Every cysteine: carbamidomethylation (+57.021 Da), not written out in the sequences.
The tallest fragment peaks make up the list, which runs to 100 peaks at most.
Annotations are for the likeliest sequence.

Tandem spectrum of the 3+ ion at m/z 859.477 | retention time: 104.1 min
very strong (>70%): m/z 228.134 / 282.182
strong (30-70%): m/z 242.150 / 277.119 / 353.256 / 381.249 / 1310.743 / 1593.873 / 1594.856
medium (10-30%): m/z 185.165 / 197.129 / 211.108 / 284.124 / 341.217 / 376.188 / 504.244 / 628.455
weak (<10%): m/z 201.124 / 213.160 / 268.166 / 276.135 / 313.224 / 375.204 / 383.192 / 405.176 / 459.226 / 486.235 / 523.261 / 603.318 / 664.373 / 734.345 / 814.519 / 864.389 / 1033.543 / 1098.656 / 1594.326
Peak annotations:
- 628.455: y5
- 814.519: y7 +AD
- 1098.656: y10 +ANV
- 1310.743: y12 +PD
- 1593.873: y15 +PAD
- 228.134: b2 +VQ
- 375.204: b3 +F
- 504.244: b4 +E
- 603.318: b5 +V
- 211.108: b2-NH3
- 486.235: b4-H2O
- 268.166: int. VPA
- 282.182: int. PAI
- 284.124: int. PAD
- 376.188: int. FEV
- 381.249: int. VPAI
- 383.192: int. VPAD
- 405.176: int. QFE
Sequence: VQFEVPAIVPADPDANVADLLVKR
P(correct): 90%
Not ruled out: none found
PTMs: none; Formula: C117H190N30O35; Calculated monoisotopic mass: 2575.4010 Da; Share of listed intensity explained: 65%; Bond coverage: 9 of 23; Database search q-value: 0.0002

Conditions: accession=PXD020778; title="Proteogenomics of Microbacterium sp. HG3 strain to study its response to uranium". Species of origin: Microbacterium sp. Digestion was done with trypsin. For these measurements the instrument was Q Exactive HF.